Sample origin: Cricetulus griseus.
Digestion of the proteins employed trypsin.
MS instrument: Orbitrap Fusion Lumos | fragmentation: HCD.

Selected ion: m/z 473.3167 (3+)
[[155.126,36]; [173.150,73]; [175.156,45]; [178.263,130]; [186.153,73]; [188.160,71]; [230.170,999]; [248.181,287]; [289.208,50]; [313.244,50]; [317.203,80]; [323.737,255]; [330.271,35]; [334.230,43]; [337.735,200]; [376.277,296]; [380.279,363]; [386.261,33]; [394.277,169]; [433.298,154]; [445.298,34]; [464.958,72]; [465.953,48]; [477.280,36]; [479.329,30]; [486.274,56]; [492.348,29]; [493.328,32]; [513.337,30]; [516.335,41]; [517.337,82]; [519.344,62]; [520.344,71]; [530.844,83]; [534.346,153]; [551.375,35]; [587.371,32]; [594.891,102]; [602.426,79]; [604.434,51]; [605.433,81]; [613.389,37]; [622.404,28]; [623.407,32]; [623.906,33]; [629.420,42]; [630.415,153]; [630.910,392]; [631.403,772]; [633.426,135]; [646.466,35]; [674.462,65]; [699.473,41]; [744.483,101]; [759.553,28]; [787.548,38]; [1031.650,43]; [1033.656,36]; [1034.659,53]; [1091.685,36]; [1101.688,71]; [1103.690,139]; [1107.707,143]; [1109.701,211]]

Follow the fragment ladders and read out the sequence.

The precursor appears at m/z 473.3167 with charge 3+; its neutral mass is 1416.928 Da.

From a start of water plus a proton (19.018), the y ions read from the C-terminal end:
y1 376.277: +357.259 = K(+229.16)
y2 433.298: +57.021 = G
y3 534.346: +101.048 = T
y4 631.403: +97.057 = P
y5 744.483: +113.080 = L/I
Step from the final y ion to the whole peptide (MH+): 673.45 = a gap (could be K(+229.16) + S, after taking off the terminal +229.16, in either order)

b series from the N-terminal end, starting value H+ (1.007):
b1 317.203: +316.196 = S with the terminal +229.16
b2 674.462: +357.259 = K(+229.16)
b3 787.548: +113.086 = L/I

The matching peptide is [TMT6plex]-SK[TMT6plex]LPTGK[TMT6plex]; 1416.927 Da is its calculated mass. Telling L from I takes more than these masses.

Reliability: 99%
Annotation: 230.170 = tag ion, 289.208 = a1, 317.203 = b1, 337.735 = b2²⁺, 376.277 = y1, 394.277 = b3²⁺, 433.298 = y2, 493.328 = b5²⁺, 516.335 = y3-H2O, 534.346 = y3, 551.375 = y6²⁺, 613.389 = y4-H2O, 631.403 = y4, 646.466 = a2, 674.462 = b2, 744.483 = y5, 759.553 = a3, 787.548 = b3